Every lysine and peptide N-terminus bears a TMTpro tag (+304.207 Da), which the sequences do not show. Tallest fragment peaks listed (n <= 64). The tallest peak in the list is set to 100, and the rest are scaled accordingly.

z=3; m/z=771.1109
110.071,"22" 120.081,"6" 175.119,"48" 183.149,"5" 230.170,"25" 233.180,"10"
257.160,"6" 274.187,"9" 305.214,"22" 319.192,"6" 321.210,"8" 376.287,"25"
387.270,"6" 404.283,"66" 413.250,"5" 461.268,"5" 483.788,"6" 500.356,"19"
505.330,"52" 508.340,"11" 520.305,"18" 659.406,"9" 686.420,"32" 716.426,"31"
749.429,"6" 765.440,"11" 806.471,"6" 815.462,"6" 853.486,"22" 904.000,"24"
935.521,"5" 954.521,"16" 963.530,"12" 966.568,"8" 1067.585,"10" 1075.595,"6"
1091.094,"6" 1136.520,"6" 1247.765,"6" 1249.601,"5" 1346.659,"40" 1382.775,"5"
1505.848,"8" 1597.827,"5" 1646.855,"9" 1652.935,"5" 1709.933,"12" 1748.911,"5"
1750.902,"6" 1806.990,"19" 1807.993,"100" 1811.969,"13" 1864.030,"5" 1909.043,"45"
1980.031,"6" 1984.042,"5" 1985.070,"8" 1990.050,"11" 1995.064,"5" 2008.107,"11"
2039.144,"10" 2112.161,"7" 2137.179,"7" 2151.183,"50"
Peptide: VTPGFEEKEGELLVR
Estimated probability: 99%
Runners-up: -
Calculated monoisotopic mass: 2310.3080 Da | From protein: Malonate--CoA ligase ACSF3, mitochondrial (Acsf3, Q3URE1) | Position in protein: 412-426 | Protein's organism: Mus musculus | Residues the ladder does not order: G10-E11
Fragment assignments: 175.12 (y1) | 274.19 (y2) | 387.27 (y3) | 500.36 (y4) | 686.42 (y6) | 815.46 (y7) | 1247.77 (y8) | 1505.85 (y10) | 1709.93 (y12) | 1806.99 (y13) | 904.00 (y13++) | 954.52 (y14++) | 404.28 (b1) | 505.33 (b2) | 659.41 (b4) | 806.47 (b5) | 935.52 (b6) | 1811.97 (b11) | 257.16 (y2-NH3) | 376.29 (a1) | 765.44 (precursor-NH3+++) | 120.08 (imm F) | 305.21 (tag ion)

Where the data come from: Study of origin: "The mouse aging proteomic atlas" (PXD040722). The specimen is from Mus musculus. Proteolysis: trypsin. Spectra from Orbitrap Fusion Lumos.